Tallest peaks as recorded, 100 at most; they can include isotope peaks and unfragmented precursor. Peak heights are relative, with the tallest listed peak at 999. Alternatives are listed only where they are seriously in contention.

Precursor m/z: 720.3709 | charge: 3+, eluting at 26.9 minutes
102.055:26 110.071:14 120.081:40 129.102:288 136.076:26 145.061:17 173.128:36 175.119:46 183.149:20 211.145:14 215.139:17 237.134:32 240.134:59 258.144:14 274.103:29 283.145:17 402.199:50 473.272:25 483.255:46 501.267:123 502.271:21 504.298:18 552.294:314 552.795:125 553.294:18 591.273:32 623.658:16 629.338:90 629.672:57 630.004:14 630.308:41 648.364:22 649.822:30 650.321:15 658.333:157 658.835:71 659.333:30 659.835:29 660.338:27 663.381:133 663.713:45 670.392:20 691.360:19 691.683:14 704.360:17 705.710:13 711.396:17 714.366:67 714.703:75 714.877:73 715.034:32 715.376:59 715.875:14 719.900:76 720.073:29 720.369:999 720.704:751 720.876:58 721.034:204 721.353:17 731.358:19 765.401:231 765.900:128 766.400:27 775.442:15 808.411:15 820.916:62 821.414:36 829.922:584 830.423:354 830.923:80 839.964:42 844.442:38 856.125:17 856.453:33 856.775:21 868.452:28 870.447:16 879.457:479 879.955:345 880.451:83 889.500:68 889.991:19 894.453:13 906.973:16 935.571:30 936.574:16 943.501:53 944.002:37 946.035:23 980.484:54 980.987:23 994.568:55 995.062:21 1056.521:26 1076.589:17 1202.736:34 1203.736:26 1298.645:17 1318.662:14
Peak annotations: 102.055: Imm-E; 145.061: b2; 175.119: y1; 183.149: internal LP-CO; 211.145: internal LP; 215.139: internal TL; 240.134: internal EK-H2O; 258.144: internal EK; 274.103: b3; 402.199: b4; 473.272: a5; 483.255: b5-H2O; 501.267: b5; 502.271: b5 13C; 552.294: y10^2+; 552.795: y10^2+ 13C; 553.294: y10^2+ 13C2; 591.273: y5; 629.338: y17^3+; 629.672: y17^3+ 13C; 630.004: y17^3+ 13C2; 630.308: b6; 649.822: y12-NH3^2+; 650.321: y12-NH3^2+ 13C; 658.333: y12^2+; 658.835: y12^2+ 13C; 659.333: y12^2+ 13C2; 659.835: y12^2+ 13C3; 691.360: y19^3+; 704.360: y6; 714.366: precursor-H2O^3+; 714.703: precursor-H2O^3+ 13C; 714.877: y13^2+; 715.034: precursor-H2O^3+ 13C2; 715.376: y13^2+ 13C; 715.875: y13^2+ 13C2; 720.369: precursor^3+; 720.704: precursor^3+ 13C; 721.034: precursor^3+ 13C2; 731.358: b7; 765.401: y14^2+; 765.900: y14^2+ 13C; 766.400: y14^2+ 13C2; 820.916: y15-H2O^2+; 821.414: y15-H2O^2+ 13C; 829.922: y15^2+; 830.423: y15^2+ 13C; 830.923: y15^2+ 13C2; 844.442: b8; 870.447: y16-H2O^2+; 879.457: y16^2+; 879.955: y16^2+ 13C; 880.451: y16^2+ 13C2; 943.501: y17^2+; 944.002: y17^2+ 13C; 1056.521: b10; 1298.645: y12-NH3
Best match: SGEKVETLPDGSVRIPGMMR
Confidence: 99%
Alternative assignments: none
Mods: none | Calculated monoisotopic mass: 2158.0875 Da | Matched intensity: 81% | Bond coverage: 12 of 19 | From protein: HlyC/CorC family transporter (Amuc_0381, B2UNA8) | Location: 349-368 | Protein's organism: Akkermansia muciniphila | Neutral mass: 2158.091 Da

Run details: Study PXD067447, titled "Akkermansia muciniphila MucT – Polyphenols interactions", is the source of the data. Material from Akkermansia muciniphila ATCC BAA-835 was analysed. Conditions of this sample: strain: MucT (ATCC BAA-835); material: cells; medium: basal medium; treatment: vehicle control; time: 21 h. Cleaved with trypsin. Measured on Orbitrap Exploris 480 (HCD).